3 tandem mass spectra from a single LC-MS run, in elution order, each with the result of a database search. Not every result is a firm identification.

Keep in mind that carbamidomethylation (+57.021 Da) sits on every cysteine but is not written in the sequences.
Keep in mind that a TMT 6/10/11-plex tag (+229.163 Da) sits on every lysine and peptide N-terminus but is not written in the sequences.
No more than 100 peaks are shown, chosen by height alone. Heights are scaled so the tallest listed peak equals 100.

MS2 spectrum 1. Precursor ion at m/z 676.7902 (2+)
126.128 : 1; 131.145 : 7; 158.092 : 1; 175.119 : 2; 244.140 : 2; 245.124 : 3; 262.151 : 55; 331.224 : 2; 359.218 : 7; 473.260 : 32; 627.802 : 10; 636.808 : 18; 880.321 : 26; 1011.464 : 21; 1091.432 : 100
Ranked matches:
  ENPYY[Phospho]DSR [75%]
  ENPY[Phospho]YDSR [20%]
Species: Homo sapiens
Peak annotations (first sequence):
  126.128 tag reporter
  131.145 tag reporter
  158.092 y1-NH3
  175.119 y1
  244.140 y2-H2O
  245.124 y2-NH3
  262.151 y2
  331.224 a1
  359.218 b1
  473.260 b2
  627.802 precursor-H3PO4(2+)
  880.321 y6
  1091.432 b6

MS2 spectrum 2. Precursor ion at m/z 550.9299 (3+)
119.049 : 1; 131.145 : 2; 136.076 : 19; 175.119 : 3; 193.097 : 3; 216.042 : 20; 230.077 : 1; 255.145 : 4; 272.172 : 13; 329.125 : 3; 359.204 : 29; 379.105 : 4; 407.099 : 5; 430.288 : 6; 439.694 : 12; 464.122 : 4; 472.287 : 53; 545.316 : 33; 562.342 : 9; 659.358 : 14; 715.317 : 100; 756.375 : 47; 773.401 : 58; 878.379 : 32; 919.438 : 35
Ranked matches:
  SLDNGGYY[Phospho]ISPR [98%]
Mass error: +1.5 ppm
Bonds covered: 9 of 11
Species: Homo sapiens
Residues the ladder does not order: S1-L2
Peak annotations:
  131.145 tag reporter
  136.076 Y immonium
  175.119 y1
  216.042 Y(ph) immonium
  230.077 internal DN
  255.145 y2-NH3
  272.172 y2
  359.204 y3
  379.105 internal YY[Phospho]-CO
  407.099 internal YY[Phospho]
  430.288 b2
  439.694 y6(2+)
  464.122 internal GYY[Phospho]
  472.287 y4
  545.316 b3
  659.358 b4
  715.317 y5
  756.375 b6-NH3
  773.401 b6
  878.379 y6
  919.438 b7-NH3

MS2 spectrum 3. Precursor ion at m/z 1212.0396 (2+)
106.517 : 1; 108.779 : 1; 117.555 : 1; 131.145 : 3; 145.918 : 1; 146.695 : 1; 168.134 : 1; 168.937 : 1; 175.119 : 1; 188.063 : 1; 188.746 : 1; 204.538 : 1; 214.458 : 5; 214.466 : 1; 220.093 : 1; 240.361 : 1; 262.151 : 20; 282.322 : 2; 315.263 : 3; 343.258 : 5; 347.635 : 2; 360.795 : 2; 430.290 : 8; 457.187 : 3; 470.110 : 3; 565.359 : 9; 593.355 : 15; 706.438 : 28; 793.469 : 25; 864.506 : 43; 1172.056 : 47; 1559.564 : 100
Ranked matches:
  LSYLSAPGSEY[Phospho]SMYSTDSR [45%]
  LSYLSAPGSEYSMY[Phospho]STDSR [40%]
  something else [15%]
Species: Homo sapiens
Peak annotations (first sequence):
  131.145 tag reporter
  175.119 y1
  262.151 y2
  315.263 a1
  343.258 b1
  430.290 b2
  565.359 a3
  593.355 b3
  706.438 b4
  793.469 b5
  864.506 b6
  1559.564 y13

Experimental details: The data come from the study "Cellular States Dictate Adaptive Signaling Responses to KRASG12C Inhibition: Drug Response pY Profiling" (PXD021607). Sample: Homo sapiens. Cells lysed in denaturing buffer, reduced/alkylated, trypsin digested, desalted; anti-phosphotyrosine (pY-1000) immunoprecipitation, TMT labelling, IMAC enrichment; nanoLC-MS/MS on Q Exactive HF-X with TMT quantification. Enzymatic digestion was performed using trypsin.